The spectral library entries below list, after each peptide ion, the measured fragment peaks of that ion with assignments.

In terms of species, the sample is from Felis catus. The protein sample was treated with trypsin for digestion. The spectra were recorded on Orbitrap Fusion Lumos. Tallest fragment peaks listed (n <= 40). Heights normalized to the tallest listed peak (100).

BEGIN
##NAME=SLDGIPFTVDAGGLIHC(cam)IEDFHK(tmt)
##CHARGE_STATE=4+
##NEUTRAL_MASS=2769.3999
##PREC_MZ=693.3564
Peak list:
110.0710 11 "immonium H"
120.0805 45 "immonium F"
173.1281 44 "a2"
178.2369 14
201.1230 25 "b2"
217.1332 40 "PF-CO internal"
230.1699 18 "whole tag"
241.1910 11
245.1283 22 "PF internal"
318.6997 10
328.1654 13 "PFT-H2O internal"
346.1399 11
346.1762 16 "PFT internal"
355.1610 12 "b4-H2O"
373.1719 15 "b4"
376.2756 43 "y1"
392.7419 9
458.2609 13
513.3351 14 "y2"
539.3385 16
589.2968 9 "y7^2"
636.3916 100
657.8271 25 "y8^2"
660.4022 19 "y3"
671.3928 11
689.4030 22
775.4301 9 "y4"
784.4760 12
802.4871 40
827.9305 12 "y12^2"
854.4616 13
863.4509 19 "y13^2"
904.4753 18 "y5"
920.9647 27 "y14^2"
949.5544 45
970.4998 11 "y15^2"
1017.5563 14 "y6"
1021.0199 18 "y16^2"
1177.5857 21 "y7"
1314.6444 17 "y8"
END
ID confidence: firm

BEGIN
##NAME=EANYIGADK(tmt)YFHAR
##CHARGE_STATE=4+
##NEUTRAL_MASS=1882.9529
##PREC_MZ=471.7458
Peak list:
101.0707 5
110.0711 6 "immonium H"
120.0806 8 "immonium F"
136.0755 47 "immonium Y"
155.0813 15
173.0919 11 "a2"
175.1187 12 "y1"
183.0762 15 "b2-H2O"
192.1109 6 "y3^2"
230.1700 23 "whole tag"
233.0919 8
246.1559 8 "y2"
249.1595 8
250.1184 15 "NY-CO internal"
261.0869 4
278.1134 4 "NY internal"
297.1192 22 "b3-H2O"
330.2700 4
350.8729 6 "y6^3"
366.1883 4 "y3-NH3"
383.2149 25 "y3"
415.1610 5
431.9016 14 "y9^3"
432.1871 4
460.1821 5 "b4-H2O"
525.8057 27 "y6^2"
528.2451 6
530.2831 23 "y4"
583.3190 23 "y7^2"
601.3503 13 "GADK(tmt) internal"
618.8375 13 "y8^2"
638.8353 5 "y9-NH3^2"
647.3482 100 "y9^2"
652.3395 6
693.3459 15 "y5"
703.8903 21 "y10^2"
708.8810 4
764.4129 7
893.4738 6
1136.5591 18
END
ID confidence: firm

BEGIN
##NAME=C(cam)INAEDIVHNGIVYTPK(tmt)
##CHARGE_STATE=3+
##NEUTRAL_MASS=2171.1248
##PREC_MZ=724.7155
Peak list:
110.0711 11 "immonium H"
120.0806 5
133.0428 13 "a1"
136.0755 9 "immonium Y"
155.1177 7
161.0377 9
201.1053 8
229.1008 7
230.1702 18 "whole tag"
237.1674 6 "y2^2"
246.1269 86 "a2"
252.1088 6 "HN internal"
274.1223 10 "b2"
376.2756 24 "y1"
388.1648 9 "b3"
394.2193 5
430.1563 10 "NAED internal"
473.3283 100 "y2"
521.2839 6
543.2416 5
574.3749 19 "y3"
596.8273 8
603.3266 5
603.7660 5 "b11-NH3^2"
612.2738 5 "b11^2"
629.3630 10 "y9^2"
692.9072 13
737.4383 32 "y4"
779.3682 9
836.5063 21 "y5"
941.5130 6
950.0073 10 "y15^2"
950.4304 9
1006.6089 10 "y7"
1063.5165 8
1095.5925 12
1120.6533 12 "y8"
1162.5824 5
1223.5487 7 "b11"
1257.7124 9 "y9"
END
ID confidence: firm

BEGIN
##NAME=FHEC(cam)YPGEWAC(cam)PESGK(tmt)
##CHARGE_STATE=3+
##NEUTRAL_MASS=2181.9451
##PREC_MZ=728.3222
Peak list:
110.0712 10 "immonium H"
133.0428 12 "immonium C(cam)"
136.0755 10 "immonium Y"
159.0914 27 "immonium W"
199.1082 9
199.1794 9
227.1022 13
230.1700 37 "whole tag"
247.1112 12
284.1239 9 "PGE internal"
285.1341 13 "b2"
364.1318 15
373.7155 16 "y5^2"
376.2756 46 "y1"
382.1425 26
433.2971 20 "y2"
473.3271 9
475.3442 36
481.2109 12
520.3288 39 "y3"
631.4333 25
643.3479 15
646.2569 9
649.3741 12 "y4"
671.3535 37
684.3663 9
696.4093 39
700.3683 12
707.0567 20
737.2714 13 "b5"
746.4255 100 "y5"
784.4496 15
800.4178 28
875.5030 34
876.5045 38
974.5717 17
975.5747 32
1020.3860 29 "b8"
1074.6427 14
1286.7606 20
END
ID confidence: firm